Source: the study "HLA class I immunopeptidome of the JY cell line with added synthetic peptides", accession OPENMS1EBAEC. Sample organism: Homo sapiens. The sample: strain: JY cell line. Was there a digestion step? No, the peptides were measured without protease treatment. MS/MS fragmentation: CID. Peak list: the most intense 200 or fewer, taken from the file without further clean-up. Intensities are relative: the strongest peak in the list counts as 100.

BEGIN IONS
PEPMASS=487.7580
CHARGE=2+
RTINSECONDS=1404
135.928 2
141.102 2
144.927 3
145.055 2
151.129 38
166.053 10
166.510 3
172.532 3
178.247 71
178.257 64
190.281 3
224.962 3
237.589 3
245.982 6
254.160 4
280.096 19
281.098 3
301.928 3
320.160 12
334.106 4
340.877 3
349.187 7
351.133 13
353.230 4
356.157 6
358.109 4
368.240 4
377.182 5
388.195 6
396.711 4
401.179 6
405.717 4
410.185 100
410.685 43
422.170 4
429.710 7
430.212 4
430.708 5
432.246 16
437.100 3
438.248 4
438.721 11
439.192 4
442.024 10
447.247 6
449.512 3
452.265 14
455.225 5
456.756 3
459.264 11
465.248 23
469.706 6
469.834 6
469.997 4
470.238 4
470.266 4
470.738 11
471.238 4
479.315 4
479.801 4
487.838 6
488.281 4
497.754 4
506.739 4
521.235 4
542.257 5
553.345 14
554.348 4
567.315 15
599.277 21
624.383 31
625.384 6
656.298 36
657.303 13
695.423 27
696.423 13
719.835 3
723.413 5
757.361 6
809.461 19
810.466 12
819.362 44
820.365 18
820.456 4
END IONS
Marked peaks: 166.05 y1 +M[+15.9949]; 280.10 y2 +N; 351.13 y3 +A; 422.17 y4 +A; 353.23 b3 +VPR; 553.35 b5 +SI; 624.38 b6 +A; 695.42 b7 +A; 809.46 b8 +N; 334.11 y3-NH3; 429.71 y8-NH3^2; 281.10 y2+i; 430.21 y8-NH3^2+i; 554.35 b5+i; 625.38 b6+i; 696.42 b7+i; 810.47 b8+i
What it could be:
* VPRSIAANM[+15.9949] [0.99]
Mods: oxidation on M9
Chemical formula: C40H71N13O13S
Calculated mass: 973.5015 Da
Intensity explained: 20%
Cleavages seen: 5 of 8
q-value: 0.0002
Protein: DNA-directed RNA polymerase II subunit RPB1 (POLR2A, P24928)
Protein's organism: Homo sapiens
Residues the ladder does not order: V1-R3, S4-I5